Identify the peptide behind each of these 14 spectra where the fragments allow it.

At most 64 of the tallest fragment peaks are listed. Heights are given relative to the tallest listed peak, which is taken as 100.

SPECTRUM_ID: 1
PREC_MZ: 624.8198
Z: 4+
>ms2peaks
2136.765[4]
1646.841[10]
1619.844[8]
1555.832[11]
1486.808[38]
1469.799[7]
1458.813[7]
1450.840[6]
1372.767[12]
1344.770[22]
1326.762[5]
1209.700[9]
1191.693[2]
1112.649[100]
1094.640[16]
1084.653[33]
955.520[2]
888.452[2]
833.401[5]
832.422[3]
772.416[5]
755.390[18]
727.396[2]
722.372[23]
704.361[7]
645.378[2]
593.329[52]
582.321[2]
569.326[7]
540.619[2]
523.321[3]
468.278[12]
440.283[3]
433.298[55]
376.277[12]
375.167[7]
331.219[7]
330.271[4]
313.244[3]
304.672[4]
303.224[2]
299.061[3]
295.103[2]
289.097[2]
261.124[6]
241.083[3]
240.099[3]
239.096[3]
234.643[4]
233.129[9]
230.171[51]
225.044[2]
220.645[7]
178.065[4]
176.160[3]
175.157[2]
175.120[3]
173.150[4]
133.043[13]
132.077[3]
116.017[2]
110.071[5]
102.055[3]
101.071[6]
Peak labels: Q immonium (101.071); E immonium (102.055); H immonium (110.071); C(cam) immonium (133.043); cleaved tag (230.171); internal PY-CO (233.129); b2^2 (234.643); internal PY (261.124); internal C[Carbamidomethyl]Q (289.097); a1 (303.224); b4-H2O^2 (304.672); b1 (331.219); internal PYN (375.167); y1 (376.277); y2 (433.298); a2 (440.283); b2 (468.278); b3 (569.326); y3 (593.329); internal TGEK[TMT6plex] (645.378); y4-H2O (704.361); y4 (722.372); a5 (727.396); b5 (755.390); y5-H2O (832.422); y5-NH3 (833.401); a6 (1084.653); b6-H2O (1094.640); b6 (1112.649); b7-H2O (1191.693); b7 (1209.700); a8 (1344.770); b8 (1372.767); a9 (1458.813); b9 (1486.808); b10 (1646.841)
Candidate peptides:
  [TMT6plex]-THTGEK[TMT6plex]PYNC[Carbamidomethyl]QEC[Carbamidomethyl]GK[TMT6plex] (confidence 0.98)
Calculated monoisotopic mass: 2495.2506 Da; Source protein: Zinc finger protein 606 (ZNF606, Q8WXB4); Residues: 589-603; Organism: Homo sapiens; Order not shown by the fragments: G4-E5

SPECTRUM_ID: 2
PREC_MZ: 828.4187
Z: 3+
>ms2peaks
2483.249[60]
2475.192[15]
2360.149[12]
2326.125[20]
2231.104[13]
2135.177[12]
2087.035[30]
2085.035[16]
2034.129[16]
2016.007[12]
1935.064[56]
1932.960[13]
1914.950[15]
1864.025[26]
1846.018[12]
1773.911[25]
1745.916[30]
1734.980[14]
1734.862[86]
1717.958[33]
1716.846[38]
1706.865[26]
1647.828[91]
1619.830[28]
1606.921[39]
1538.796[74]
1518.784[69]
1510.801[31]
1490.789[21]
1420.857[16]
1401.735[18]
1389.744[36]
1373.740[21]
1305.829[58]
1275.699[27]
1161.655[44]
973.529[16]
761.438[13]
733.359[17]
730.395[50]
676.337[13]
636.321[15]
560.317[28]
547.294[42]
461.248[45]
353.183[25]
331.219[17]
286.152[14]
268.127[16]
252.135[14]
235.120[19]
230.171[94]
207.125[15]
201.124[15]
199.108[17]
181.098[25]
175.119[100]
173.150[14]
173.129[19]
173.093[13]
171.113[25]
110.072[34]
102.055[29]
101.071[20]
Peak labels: Q immonium (101.071); E immonium (102.055); y1 (175.119); cleaved tag (230.171); y2-NH3 (286.152); b3 (636.321); y13-H2O (1716.846); y13 (1734.862); p (2483.249)
Candidate peptides:
  [TMT6plex]-YQDIEK[TMT6plex]EVNNESGESQR (confidence 0.60)
  anything else (confidence 0.40)

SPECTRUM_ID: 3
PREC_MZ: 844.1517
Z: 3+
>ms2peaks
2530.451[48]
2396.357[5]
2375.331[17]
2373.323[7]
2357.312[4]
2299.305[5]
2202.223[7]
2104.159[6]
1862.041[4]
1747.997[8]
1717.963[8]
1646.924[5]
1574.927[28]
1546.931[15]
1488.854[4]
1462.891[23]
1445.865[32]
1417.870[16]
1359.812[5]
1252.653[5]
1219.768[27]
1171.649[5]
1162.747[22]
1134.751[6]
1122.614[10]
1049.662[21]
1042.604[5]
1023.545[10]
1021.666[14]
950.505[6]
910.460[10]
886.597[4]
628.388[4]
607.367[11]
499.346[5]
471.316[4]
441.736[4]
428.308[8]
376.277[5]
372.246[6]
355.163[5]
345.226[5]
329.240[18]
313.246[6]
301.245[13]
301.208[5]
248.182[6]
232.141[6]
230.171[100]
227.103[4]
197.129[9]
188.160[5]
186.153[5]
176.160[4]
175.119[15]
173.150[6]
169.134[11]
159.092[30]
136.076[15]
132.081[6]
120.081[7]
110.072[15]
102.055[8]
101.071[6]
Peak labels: Q immonium (101.071); E immonium (102.055); y1 (175.119); cleaved tag (230.171); y2 (232.141); a1 (301.245); b1 (329.240); y3 (345.226); b2 (428.308); b3 (499.346); b4 (628.388); y10 (1042.604); y11 (1171.649); b8 (1359.812); b9 (1488.854); b11 (1646.924); b12 (1717.963); y18 (2202.223); b17 (2299.305); p (2530.451)
Candidate peptides:
  [TMT6plex]-VVAEC[Carbamidomethyl]TLK[TMT6plex]ESAAINQILGR (confidence 0.99)
Calculated monoisotopic mass: 2529.4354 Da; Order not shown by the fragments: C5-K8, S10-A11, I13-I16

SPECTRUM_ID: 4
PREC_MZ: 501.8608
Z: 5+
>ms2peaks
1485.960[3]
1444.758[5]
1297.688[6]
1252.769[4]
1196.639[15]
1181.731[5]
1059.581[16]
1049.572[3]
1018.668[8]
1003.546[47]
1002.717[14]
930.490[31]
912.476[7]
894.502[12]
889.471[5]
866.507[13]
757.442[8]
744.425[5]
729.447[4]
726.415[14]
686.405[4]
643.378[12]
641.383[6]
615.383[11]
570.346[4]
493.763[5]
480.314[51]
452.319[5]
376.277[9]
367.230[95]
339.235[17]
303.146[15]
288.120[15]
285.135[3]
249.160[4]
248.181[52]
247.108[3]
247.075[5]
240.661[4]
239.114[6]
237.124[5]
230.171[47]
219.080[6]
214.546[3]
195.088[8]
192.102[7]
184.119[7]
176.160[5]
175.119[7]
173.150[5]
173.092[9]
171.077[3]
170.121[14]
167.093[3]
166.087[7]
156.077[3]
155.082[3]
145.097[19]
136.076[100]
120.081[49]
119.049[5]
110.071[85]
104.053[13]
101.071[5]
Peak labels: H immonium (110.071); F immonium (120.081); Y immonium (136.076); y1 (175.119); b1^2 (184.119); cleaved tag (230.171); b2^2 (240.661); a1 (339.235); b1 (367.230); a2 (452.319); b2 (480.314); a3 (615.383); b3 (643.378); b4-H2O (726.415); b4 (744.425)
Candidate peptides:
  [TMT6plex]-HLYTLDGGDIINALC[Carbamidomethyl]FSPNR (confidence 0.90)
Calculated monoisotopic mass: 2504.2685 Da; Source protein: Small ribosomal subunit protein RACK1 (RACK1, P63244); Residues: 226-245; Organism: Homo sapiens; Order not shown by the fragments: L5-N19

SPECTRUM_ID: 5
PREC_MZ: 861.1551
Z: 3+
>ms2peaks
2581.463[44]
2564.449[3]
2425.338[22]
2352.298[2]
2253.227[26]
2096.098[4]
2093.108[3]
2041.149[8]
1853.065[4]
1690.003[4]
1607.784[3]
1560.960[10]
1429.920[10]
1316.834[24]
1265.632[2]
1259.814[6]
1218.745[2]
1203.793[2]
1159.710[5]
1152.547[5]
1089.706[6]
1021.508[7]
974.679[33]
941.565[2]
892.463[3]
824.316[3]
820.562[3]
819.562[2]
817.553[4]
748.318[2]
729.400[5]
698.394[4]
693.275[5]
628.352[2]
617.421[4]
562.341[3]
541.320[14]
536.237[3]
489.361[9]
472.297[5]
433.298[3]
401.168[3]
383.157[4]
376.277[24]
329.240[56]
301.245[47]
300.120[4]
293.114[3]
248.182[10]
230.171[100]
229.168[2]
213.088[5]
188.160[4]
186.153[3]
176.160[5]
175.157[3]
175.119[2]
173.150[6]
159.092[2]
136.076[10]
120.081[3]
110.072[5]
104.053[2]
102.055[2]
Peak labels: E immonium (102.055); M immonium (104.053); Y immonium (136.076); internal PD (213.088); cleaved tag (230.171); internal YE (293.114); internal PDS (300.120); a1 (301.245); b1 (329.240); y1 (376.277); internal PDST (401.168); y2 (489.361); b3 (541.320); y3 (617.421); b4 (628.352); internal PDSTYE (693.275); b5 (729.400); b6 (892.463); y4 (974.679); b7 (1021.508); y5 (1089.706); b8 (1152.547); y7 (1259.814); b9 (1265.632); y8 (1316.834); y9 (1429.920); y10 (1560.960); b13 (1607.784); y11 (1690.003); y12 (1853.065); y14 (2041.149); b15 (2093.108); y16 (2253.227); p (2581.463)
Candidate peptides:
  [TMT6plex]-VPDSTYEMIGGLDK[TMT6plex]QIK[TMT6plex] (confidence 0.99)
Calculated monoisotopic mass: 2580.4442 Da; Source protein: 26S proteasome regulatory subunit 8 (PSMC5, P62195); Residues: 143-159; Organism: Homo sapiens; Order not shown by the fragments: P2-D3, G11-L12

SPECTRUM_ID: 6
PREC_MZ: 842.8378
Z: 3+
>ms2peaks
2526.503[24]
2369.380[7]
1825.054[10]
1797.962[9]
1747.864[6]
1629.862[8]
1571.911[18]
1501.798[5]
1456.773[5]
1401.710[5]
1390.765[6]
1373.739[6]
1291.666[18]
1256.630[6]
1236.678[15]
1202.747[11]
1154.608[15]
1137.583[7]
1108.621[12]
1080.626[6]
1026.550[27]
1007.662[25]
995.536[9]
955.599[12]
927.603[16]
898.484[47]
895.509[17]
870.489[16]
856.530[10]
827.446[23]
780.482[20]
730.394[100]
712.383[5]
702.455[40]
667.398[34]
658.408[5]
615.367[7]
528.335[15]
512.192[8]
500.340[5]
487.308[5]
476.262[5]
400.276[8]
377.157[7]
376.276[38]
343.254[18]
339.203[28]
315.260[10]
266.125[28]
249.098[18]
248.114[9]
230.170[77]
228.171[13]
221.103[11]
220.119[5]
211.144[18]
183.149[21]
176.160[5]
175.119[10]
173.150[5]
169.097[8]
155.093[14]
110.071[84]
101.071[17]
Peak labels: y1 (175.119); cleaved tag (230.170); b2 (702.455); b4 (856.530); a5 (927.603); b5 (955.599); y8 (1202.747); y12 (1571.911); y15 (1825.054); p (2526.503)
Candidate peptides:
  [TMT6plex]-K[TMT6plex]DPGVPNSAPFK[TMT6plex]EALLR (confidence 0.90)
Calculated monoisotopic mass: 2525.4938 Da; Source protein: Guanine nucleotide-binding protein-like 3 (GNL3, Q9BVP2); Residues: 46-62; Organism: Homo sapiens; Order not shown by the fragments: K1-D2, P3-G4, P6-A9, P10-L16

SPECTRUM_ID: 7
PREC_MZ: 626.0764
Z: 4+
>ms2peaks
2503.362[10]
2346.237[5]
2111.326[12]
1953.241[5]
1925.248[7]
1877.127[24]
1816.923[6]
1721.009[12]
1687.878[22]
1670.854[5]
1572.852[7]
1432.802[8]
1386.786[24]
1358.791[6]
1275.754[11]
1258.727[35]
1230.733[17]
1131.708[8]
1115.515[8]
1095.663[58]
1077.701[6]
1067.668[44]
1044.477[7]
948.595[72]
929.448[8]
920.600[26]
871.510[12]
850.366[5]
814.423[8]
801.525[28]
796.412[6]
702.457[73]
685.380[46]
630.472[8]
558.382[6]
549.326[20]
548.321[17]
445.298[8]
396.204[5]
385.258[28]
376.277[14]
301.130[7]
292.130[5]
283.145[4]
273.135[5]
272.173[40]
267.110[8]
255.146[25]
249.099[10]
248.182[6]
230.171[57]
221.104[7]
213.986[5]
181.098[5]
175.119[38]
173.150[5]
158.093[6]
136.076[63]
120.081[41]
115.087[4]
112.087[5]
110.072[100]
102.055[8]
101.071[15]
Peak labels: Q immonium (101.071); E immonium (102.055); H immonium (110.072); R-NH3 immonium (112.087); F immonium (120.081); Y immonium (136.076); y1-NH3 (158.093); y1 (175.119); cleaved tag (230.171); internal EH-H2O (249.099); y2-NH3 (255.146); internal EH (267.110); y2 (272.173); internal HY-CO (273.135); internal YQ (292.130); internal HY (301.130); y3 (385.258); y4 (548.321); y5 (685.380); b2 (702.457); y6-H2O (796.412); b3 (801.525); y6 (814.423); a4 (920.600); y7 (929.448); b4 (948.595); y8 (1044.477); a5 (1067.668); b5 (1095.663); y9 (1115.515); a6 (1230.733); b6 (1258.727); a7 (1358.791); b7 (1386.786); b9 (1572.852); b10-NH3 (1670.854); b10 (1687.878); b11 (1816.923)
Candidate peptides:
  [TMT6plex]-K[TMT6plex]DVFFYQADDEHYIPR (confidence 0.99)
Calculated monoisotopic mass: 2500.2793 Da; Order not shown by the fragments: K1-D2

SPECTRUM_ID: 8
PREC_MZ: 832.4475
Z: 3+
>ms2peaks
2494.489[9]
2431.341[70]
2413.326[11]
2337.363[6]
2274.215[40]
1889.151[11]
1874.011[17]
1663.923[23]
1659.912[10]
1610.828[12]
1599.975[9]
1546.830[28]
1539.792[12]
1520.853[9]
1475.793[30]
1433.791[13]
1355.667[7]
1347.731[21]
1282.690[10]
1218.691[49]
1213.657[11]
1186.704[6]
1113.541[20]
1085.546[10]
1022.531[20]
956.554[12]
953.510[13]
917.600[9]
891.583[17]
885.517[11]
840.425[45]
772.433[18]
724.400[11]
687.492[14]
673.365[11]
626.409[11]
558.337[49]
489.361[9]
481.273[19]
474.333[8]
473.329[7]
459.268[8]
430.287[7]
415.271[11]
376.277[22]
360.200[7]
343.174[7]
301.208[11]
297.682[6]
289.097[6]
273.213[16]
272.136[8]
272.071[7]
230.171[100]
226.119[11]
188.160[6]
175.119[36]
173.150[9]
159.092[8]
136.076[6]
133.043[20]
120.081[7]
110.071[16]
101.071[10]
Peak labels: Q immonium (101.071); F immonium (120.081); y1 (175.119); cleaved tag (230.171); y2-NH3 (272.136); a1 (273.213); b1 (301.208); y3-NH3 (343.174); y3 (360.200); y4 (459.268); y5 (558.337); y6 (673.365); y7 (772.433); y8 (885.517); y9 (956.554); y11 (1213.657); b8-CH4SO (1218.691); b8 (1282.690); b9-CH4SO (1347.731); b10-CH4SO (1475.793); b10 (1539.792); b11-CH4SO (1546.830); b11 (1610.828); b12-CH4SO (1659.912); b14-CH4SO (1874.011)
Candidate peptides:
  [TMT6plex]-AM[Oxidation]K[TMT6plex]GFGTDEQAIVDVVANR (confidence 0.99)
Calculated monoisotopic mass: 2494.3256 Da; Source protein: Annexin A7 (ANXA7, P20073); Residues: 197-215; Organism: Homo sapiens; Order not shown by the fragments: M2-D8, E9-Q10, A17-N18

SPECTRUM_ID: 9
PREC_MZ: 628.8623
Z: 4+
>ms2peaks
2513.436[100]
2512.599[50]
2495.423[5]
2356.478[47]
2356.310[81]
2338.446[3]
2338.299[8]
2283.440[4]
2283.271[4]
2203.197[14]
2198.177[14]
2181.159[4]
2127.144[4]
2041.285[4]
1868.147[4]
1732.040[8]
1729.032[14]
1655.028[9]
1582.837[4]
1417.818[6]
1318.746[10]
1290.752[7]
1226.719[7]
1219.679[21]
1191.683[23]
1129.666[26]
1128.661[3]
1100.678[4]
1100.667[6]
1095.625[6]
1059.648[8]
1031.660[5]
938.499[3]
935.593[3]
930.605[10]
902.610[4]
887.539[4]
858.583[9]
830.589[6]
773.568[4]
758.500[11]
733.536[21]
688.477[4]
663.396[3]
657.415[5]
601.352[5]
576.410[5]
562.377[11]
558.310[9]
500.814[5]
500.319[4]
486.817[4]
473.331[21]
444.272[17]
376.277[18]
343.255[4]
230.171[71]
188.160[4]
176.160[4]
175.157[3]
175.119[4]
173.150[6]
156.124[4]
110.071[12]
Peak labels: cleaved tag (230.171); y1 (376.277); b2 (688.477); y2 (733.536); a3 (773.568); a4 (902.610); b4 (930.605); y4 (935.593); b5 (1059.648); y5 (1095.625); a6 (1191.683); b6 (1219.679); a7 (1290.752); b7 (1318.746); b8 (1417.818); y9 (1582.837)
Candidate peptides:
  [TMT6plex]-TK[TMT6plex]IEEC[Carbamidomethyl]VVC[Carbamidomethyl]SDK[TMT6plex]K[TMT6plex] (confidence 0.90)
Calculated monoisotopic mass: 2511.4212 Da; Source protein: E3 ubiquitin-protein ligase MIB1 (MIB1, Q86YT6); Residues: 861-873; Organism: Homo sapiens; Order not shown by the fragments: T1-K2, I3-E4, S10-D11

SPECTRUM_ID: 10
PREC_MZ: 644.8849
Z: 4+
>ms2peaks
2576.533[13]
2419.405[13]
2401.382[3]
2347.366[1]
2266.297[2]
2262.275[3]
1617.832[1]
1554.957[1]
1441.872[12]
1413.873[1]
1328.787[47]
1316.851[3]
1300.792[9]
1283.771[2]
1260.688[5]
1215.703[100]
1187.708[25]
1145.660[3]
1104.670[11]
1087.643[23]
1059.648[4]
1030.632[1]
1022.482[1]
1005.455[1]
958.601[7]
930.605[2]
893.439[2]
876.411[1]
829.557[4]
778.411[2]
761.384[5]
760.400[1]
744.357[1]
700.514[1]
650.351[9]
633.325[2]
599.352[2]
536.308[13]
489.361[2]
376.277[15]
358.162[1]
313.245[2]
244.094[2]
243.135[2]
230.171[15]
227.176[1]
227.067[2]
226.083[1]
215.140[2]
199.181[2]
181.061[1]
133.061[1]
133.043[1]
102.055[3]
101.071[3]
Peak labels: cleaved tag (230.171); y1 (376.277); y2 (489.361); b6 (1030.632); b7 (1145.660); b8 (1260.688); y7 (1316.851); y8-H2O (1413.873); b11 (1617.832); p (2576.533)
Candidate peptides:
  [TMT6plex]-GGTLK[TMT6plex]DDDWGNIK[TMT6plex]IK[TMT6plex] (confidence 0.90)
Calculated monoisotopic mass: 2575.5145 Da; Source protein: Ubiquitin carboxyl-terminal hydrolase 14 (USP14, P54578); Residues: 50-64; Organism: Homo sapiens; Order not shown by the fragments: G1-D6, W9-N11, I12-K13

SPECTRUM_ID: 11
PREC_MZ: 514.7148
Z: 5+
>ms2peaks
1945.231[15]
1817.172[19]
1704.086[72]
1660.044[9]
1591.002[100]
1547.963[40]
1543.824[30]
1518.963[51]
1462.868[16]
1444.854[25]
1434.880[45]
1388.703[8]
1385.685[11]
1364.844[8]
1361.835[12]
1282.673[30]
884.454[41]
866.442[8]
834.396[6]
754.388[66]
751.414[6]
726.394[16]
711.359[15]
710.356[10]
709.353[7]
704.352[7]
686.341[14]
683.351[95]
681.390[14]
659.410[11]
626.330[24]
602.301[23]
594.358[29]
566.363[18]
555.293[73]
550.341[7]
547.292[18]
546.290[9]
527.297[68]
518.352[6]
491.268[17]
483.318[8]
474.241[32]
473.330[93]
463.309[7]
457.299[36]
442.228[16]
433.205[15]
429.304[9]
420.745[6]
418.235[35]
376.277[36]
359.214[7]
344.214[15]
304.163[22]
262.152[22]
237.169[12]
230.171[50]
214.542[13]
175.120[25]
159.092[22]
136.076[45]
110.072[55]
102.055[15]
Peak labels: E immonium (102.055); H immonium (110.072); cleaved tag (230.171); y1 (376.277); b2 (418.235); a3 (527.297); b3 (555.293); b4 (626.330); b5 (683.351); a6 (726.394); b6 (754.388); y9 (1518.963)
Candidate peptides:
  [TMT6plex]-MGHAGAIIAGGK[TMT6plex]GGAK[TMT6plex]EK[TMT6plex] (confidence 0.90)
Calculated monoisotopic mass: 2568.5345 Da; Source protein: Succinate--CoA ligase [ADP/GDP-forming] subunit alpha, mitochondrial (SUCLG1, P53597); Residues: 297-314; Organism: Homo sapiens; Order not shown by the fragments: M1-G2, I7-A9, G10-E17

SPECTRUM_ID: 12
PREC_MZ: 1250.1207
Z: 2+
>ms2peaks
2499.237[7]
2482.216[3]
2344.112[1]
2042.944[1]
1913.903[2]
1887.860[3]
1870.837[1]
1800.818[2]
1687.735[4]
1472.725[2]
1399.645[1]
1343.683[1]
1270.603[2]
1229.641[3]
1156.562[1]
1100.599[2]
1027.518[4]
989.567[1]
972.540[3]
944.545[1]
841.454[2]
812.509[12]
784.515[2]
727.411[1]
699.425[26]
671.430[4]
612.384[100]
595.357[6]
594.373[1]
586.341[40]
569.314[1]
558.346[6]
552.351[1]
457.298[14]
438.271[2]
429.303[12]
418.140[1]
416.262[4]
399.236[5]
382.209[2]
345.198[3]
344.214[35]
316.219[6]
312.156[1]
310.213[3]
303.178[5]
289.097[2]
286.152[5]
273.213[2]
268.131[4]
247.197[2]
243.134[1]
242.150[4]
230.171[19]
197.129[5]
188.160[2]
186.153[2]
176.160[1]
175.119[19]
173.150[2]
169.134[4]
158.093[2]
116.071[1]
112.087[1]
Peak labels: R-NH3 immonium (112.087); y1-NH3 (158.093); internal PV-CO (169.134); y1 (175.119); internal PV (197.129); cleaved tag (230.171); internal LQ (242.150); internal IE (243.134); y2-NH3 (286.152); internal C[Carbamidomethyl]Q (289.097); y2 (303.178); internal PVL (310.213); internal DPV (312.156); a1 (316.219); b1 (344.214); y3-NH3 (399.236); y3 (416.262); internal C[Carbamidomethyl]QE (418.140); a2 (429.303); internal PVLQ (438.271); b2 (457.298); a3 (558.346); b3-NH3 (569.314); b3 (586.341); y5-NH3 (595.357); y5 (612.384); a4 (671.430); b4 (699.425); y6 (727.411); a5 (784.515); b5 (812.509); y7 (841.454); a6 (944.545); b6 (972.540); y9 (1027.518); b7 (1100.599); y10 (1156.562); b8 (1229.641); y11 (1270.603); b9 (1343.683); y12 (1399.645); b10 (1472.725); y14 (1687.735); y15 (1800.818); b14-NH3 (1870.837); b14 (1887.860); y16 (1913.903); y17 (2042.944); p (2499.237)
Candidate peptides:
  [TMT6plex]-NIELIC[Carbamidomethyl]QENEGENDPVLQR (confidence 0.99)
Calculated monoisotopic mass: 2498.2274 Da; Source protein: Microtubule-associated protein RP/EB family member 1 (MAPRE1, Q15691); Residues: 223-241; Organism: Homo sapiens; Order not shown by the fragments: G11-E12, P15-V16

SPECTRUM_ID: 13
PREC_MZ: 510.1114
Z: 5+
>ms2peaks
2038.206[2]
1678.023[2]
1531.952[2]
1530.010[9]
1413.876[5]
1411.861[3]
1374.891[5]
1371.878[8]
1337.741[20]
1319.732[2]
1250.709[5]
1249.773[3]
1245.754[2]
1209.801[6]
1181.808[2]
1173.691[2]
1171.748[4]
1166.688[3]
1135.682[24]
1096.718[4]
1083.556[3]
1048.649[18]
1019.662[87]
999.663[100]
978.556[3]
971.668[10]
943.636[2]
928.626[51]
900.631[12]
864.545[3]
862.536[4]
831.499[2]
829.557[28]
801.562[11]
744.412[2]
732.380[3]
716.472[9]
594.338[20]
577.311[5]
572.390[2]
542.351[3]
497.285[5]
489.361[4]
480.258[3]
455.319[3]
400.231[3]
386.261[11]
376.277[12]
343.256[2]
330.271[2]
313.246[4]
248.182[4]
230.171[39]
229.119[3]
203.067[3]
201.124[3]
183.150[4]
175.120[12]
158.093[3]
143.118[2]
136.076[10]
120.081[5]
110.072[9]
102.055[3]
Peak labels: E immonium (102.055); y1-NH3 (158.093); y1 (175.120); internal IS (201.124); internal SD (203.067); cleaved tag (230.171); y3 (400.231); internal PK[TMT6plex] (455.319); y4-NH3 (480.258); y4 (497.285); internal SPK[TMT6plex] (542.351); y5-NH3 (577.311); y5 (594.338); b2 (716.472); a3 (801.562); b3 (829.557); a4 (900.631); b4 (928.626); a5 (971.668); b5 (999.663); y7 (1048.649); b6 (1096.718); y8 (1135.682); a7 (1181.808); b7 (1209.801); y9 (1250.709); y10-H2O (1319.732); y10 (1337.741); b9 (1411.861)
Candidate peptides:
  [TMT6plex]-EK[TMT6plex]IVAPISDSPK[TMT6plex]PPPQR (confidence 0.99)
Calculated monoisotopic mass: 2545.5200 Da; Source protein: 6-phosphogluconolactonase (PGLS, O95336); Residues: 169-185; Organism: Homo sapiens; Order not shown by the fragments: E1-K2, P11-K12, P15-Q16

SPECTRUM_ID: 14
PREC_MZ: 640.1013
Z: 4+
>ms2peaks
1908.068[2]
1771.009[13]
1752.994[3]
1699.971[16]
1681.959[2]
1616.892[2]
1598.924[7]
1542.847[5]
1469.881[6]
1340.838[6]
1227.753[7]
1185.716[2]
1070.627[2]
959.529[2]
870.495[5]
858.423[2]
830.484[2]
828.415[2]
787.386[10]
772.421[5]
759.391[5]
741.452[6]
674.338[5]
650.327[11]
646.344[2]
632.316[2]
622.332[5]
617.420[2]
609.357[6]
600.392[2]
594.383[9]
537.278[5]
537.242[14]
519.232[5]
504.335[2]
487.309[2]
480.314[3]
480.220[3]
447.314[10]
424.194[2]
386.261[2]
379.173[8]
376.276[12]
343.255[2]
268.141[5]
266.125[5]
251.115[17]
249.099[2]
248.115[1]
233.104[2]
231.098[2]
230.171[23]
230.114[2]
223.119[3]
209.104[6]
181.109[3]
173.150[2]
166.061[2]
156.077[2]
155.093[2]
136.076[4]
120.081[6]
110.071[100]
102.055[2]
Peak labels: E immonium (102.055); H immonium (110.071); F immonium (120.081); internal HA-CO (181.109); internal HA (209.104); a2 (223.119); internal QT (230.114); cleaved tag (230.171); internal TE (231.098); b2-H2O (233.104); b2 (251.115); internal HQ (266.125); y1 (376.276); b3 (379.173); internal HQTG (424.194); y2 (447.314); b4 (480.220); internal K[TMT6plex]E (487.309); b5-H2O (519.232); b5 (537.242); y3 (594.383); internal ELK[TMT6plex] (600.392); a6 (622.332); b6-H2O (632.316); b6 (650.327); y4 (741.452); a7 (759.391); b7 (787.386); b8 (858.423); y5 (870.495); y6 (1227.753); y7 (1340.838); y8 (1469.881); y9 (1598.924); y10-H2O (1681.959); y10 (1699.971); y11-H2O (1752.994); y11 (1771.009); y12 (1908.068)
Candidate peptides:
  [Acetyl]-AHQTGIHATEELK[TMT6plex]EFFAK[TMT6plex] (confidence 0.99)
Calculated monoisotopic mass: 2556.3742 Da; Source protein: Twinfilin-2 (TWF2, Q6IBS0); Residues: 2-19; Organism: Homo sapiens; Order not shown by the fragments: A1-H2

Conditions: The analysed material came from Homo sapiens. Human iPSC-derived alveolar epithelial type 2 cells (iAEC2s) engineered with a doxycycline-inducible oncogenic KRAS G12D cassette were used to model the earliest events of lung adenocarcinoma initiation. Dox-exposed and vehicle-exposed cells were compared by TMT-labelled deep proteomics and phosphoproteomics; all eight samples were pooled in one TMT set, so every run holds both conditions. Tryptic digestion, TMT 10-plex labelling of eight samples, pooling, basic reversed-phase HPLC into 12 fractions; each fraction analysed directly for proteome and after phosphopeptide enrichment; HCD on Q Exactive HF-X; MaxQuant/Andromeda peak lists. Proteins were digested with trypsin. Mass spectrometer: Q Exactive HF-X. Charge deconvolution was applied to those fragments whose charge was readable.